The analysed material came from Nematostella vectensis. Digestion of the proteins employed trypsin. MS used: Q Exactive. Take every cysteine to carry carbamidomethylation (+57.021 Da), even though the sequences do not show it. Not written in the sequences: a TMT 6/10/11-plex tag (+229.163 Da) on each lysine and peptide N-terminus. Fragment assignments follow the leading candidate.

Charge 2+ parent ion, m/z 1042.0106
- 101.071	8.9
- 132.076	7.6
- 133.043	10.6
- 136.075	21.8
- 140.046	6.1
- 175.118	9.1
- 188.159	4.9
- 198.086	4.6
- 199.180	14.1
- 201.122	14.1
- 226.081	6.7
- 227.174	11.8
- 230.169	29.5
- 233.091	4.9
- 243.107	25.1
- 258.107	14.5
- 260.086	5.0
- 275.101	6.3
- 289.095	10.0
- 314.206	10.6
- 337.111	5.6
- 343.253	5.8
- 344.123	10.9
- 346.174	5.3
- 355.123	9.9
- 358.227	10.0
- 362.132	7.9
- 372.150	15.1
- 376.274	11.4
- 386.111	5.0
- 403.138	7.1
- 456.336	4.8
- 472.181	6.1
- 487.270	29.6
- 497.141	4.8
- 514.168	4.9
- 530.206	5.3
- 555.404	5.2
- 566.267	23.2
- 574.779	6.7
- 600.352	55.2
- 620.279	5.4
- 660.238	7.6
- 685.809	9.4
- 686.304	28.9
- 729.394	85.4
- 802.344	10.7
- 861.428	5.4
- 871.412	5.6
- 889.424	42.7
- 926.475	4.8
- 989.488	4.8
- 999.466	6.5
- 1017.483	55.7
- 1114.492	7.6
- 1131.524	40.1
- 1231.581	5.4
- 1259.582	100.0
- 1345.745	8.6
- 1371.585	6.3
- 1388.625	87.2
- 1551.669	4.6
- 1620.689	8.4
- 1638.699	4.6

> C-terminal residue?
Residue: serine (S).

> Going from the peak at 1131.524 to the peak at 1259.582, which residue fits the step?
Peak-to-peak difference 128.058; matches glutamine (Q), residue mass 128.059.

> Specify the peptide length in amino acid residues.
Length: 15 residues.

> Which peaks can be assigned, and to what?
[(358.227, "b1"), (487.270, "b2"), (600.352, "b3"), (729.394, "b4"), (889.424, "b5"), (1017.483, "b6"), (1131.524, "b7"), (1259.582, "b8"), (1388.625, "b9"), (201.122, "y2-H2O"), (314.206, "y3-H2O"), (871.412, "b5-H2O"), (999.466, "b6-H2O"), (1114.492, "b7-NH3"), (861.428, "a5"), (989.488, "a6"), (1231.581, "a8"), (199.180, "int. LL-CO"), (227.174, "int. LL"), (243.107, "int. QN"), (258.107, "int. QE"), (289.095, "int. CQ"), (372.150, "int. NQE"), (403.138, "int. CQN"), (101.071, "imm(Q)"), (133.043, "imm(C(cam))"), (136.075, "imm(Y)"), (230.169, "whole tag")]

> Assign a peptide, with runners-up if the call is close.
QEIECQNQEYSLLLS 0.99

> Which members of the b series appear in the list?
b1, b2, b3, b4, b5, b6, b7, b8 and b9.

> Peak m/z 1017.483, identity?
m/z 1017.483 represents b6, namely the first 6 residues (QEIECQ), charge 1+.

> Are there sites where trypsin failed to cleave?
None were missed.